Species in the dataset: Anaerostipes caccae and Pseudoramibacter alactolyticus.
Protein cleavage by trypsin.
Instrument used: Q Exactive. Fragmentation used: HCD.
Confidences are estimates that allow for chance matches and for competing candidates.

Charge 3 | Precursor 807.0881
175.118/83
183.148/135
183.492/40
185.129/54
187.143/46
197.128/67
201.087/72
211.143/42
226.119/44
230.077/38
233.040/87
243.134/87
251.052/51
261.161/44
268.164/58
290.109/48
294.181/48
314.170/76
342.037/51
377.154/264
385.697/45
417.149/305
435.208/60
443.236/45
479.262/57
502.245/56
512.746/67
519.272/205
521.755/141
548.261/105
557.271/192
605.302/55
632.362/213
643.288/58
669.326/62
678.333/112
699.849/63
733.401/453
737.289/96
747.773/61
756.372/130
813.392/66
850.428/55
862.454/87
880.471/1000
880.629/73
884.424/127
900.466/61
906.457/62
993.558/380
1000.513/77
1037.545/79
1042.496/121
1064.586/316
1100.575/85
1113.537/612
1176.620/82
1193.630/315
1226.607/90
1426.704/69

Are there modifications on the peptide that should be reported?
Yes. Mods: oxidation on M2 and carbamidomethylation on C20.

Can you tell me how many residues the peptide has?
It contains 23 residues.

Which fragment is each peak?
y1 = 175.12, int AI = 185.13, int EA = 201.09, int IE = 243.13, int IF = 261.16, int AIE = 314.17, y4-17 = 502.25, b11-18^2 = 512.75, y4 = 519.27, b11^2 = 521.76, b12-18^2 = 548.26, b12^2 = 557.27, y5 = 632.36, b6 = 643.29, b14-18^2 = 669.33, b14^2 = 678.33, y6 = 733.40, b7 = 756.37, b8 = 813.39, y7-18 = 862.45, y7 = 880.47, b9 = 884.42, y8 = 993.56, b11 = 1042.50, y9 = 1064.59, b12 = 1113.54, y10-17 = 1176.62, y10 = 1193.63, b13 = 1226.61, b15 = 1426.70

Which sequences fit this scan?
SM[Oxidation]TGHLLGATGAIEAIFTLC[Carbamidomethyl]ALR (high)

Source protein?
3-oxoacyl-[acyl-carrier-protein] synthase 2 (fabF, E6MHX3, Pseudoramibacter alactolyticus), residues 337 to 359.

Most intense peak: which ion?
The ion at m/z 880.471 is y7, corresponding to the last 7 residues (FTLCALR), charge 1+.

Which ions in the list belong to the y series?
y1, y4, y5, y6, y7, y8, y9 and y10.

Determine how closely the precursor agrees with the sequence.
The expected m/z is 807.0873, making the error +1.0 ppm.